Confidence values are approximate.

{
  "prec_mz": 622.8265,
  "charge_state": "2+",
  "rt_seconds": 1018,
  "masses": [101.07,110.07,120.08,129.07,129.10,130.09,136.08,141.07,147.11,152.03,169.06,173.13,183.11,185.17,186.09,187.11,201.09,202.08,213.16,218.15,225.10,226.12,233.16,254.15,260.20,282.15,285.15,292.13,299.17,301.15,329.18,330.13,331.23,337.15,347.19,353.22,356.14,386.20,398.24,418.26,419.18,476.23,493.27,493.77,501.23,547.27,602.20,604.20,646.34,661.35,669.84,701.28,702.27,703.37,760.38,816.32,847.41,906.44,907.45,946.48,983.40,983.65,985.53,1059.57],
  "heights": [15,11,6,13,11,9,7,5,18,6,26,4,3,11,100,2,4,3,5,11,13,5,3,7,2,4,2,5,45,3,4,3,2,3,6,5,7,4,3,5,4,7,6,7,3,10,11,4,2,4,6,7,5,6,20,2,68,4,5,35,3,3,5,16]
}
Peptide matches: {"GQLVSGGVAEEAK": "secure, 99%"}
Elemental formula: C52H89N15O20
Calculated mass: 1243.6408 Da
Precursor mass error: -1.9 ppm
Intensity explained: 69%
Bond coverage: 10 of 12
From protein: 2-iminobutanoate/2-iminopropanoate deaminase (RIDA, P52758)
Observed mass: 1243.638 Da
Order taken from the database: G1-Q2
Ions assigned: b(2) at 186.09; y(9) at 847.41; b(3) at 299.17; y(10) at 946.48; b(2)-NH3 at 169.06; y(8) at 760.38; y(1) at 147.11; y(11) at 1059.57; Q immonium at 101.07; y(1)-H2O at 129.10; internal LV-CO at 185.17; y(2) at 218.15; y(5) at 547.27; y(1)-NH3 at 130.09; y(4) at 476.23; y(3) at 347.19; internal LV at 213.16; b(3)-NH3 at 282.15; y(3)-H2O at 329.18; internal AE at 201.09; b(4) at 398.24; internal SGG at 202.08; internal VSGG at 301.15; internal AEE at 330.13; internal VS at 187.11; internal GGVA at 285.15; y(6) at 646.34

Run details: Source species: Homo sapiens. Sample conditions: method: Q Exactive, LC-MS/MS. MS/MS fragmentation: HCD.